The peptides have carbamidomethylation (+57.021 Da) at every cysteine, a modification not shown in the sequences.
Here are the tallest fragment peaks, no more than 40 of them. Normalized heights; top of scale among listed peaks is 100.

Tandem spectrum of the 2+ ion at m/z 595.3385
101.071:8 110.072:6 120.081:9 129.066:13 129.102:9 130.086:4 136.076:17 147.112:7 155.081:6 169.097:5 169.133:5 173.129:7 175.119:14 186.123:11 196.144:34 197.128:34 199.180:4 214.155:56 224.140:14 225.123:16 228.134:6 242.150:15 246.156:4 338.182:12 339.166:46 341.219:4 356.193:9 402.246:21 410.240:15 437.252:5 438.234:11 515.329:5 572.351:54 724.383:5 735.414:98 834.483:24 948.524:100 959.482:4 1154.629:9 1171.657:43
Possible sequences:
  QINVYGIGVAR [99%]
Modifications: none
Theoretical neutral mass: 1188.6615 Da
Backbone bonds with an ion: 8 of 10
Organism: Danio rerio
Measured neutral mass: 1188.662 Da
Stretches of unproven order: Q1-I2, G8-V9
Fragment matches: a1 at 101.071 | immonium Y at 136.076 | y1 at 175.119 | a2 at 214.155 | b2-H2O at 224.140 | b2-NH3 at 225.123 | int(IN) at 228.134 | b2 at 242.150 | y2 at 246.156 | b3-H2O at 338.182 | b3-NH3 at 339.166 | int(IGVA) at 341.219 | b3 at 356.193 | y4 at 402.246 | b4-H2O at 437.252 | b4-NH3 at 438.234 | y5 at 515.329 | y6 at 572.351 | y7 at 735.414 | y8 at 834.483 | y9 at 948.524

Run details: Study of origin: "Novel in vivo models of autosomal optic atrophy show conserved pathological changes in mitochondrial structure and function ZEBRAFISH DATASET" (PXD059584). Source species: Danio rerio. Experimental condition: material: larval heads. Digest: trypsin. Tandem mass spectra were obtained on Q Exactive. The software merged each recognised isotope cluster into one peak at charge 1.